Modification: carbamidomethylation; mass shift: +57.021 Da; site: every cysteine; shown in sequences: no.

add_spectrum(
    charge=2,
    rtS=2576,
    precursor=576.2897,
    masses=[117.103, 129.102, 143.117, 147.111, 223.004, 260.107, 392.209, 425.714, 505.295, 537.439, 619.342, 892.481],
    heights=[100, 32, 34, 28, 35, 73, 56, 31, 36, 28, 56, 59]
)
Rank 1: VCSSVNIGSTK - almost certain
Modifications: only the fixed ones
Formula: C46H82N14O18S
Calculated monoisotopic mass: 1150.5652 Da
Explained intensity: 60%
Protein: UPF0210 protein SP_0239 (SP_0239, Q97ST4)
Precursor neutral mass: 1150.565 Da
Fragment matches: b2 = 260.107, y9 = 892.481, y4 = 392.209, y6 = 619.342, y5 = 505.295, y1-H2O = 129.102, y1 = 147.111

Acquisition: Organisms in this study: Streptococcus pneumoniae TIGR4 and Streptococcus pneumoniae D39. The protease here was trypsin. Acquisition instrument: Q Exactive HF.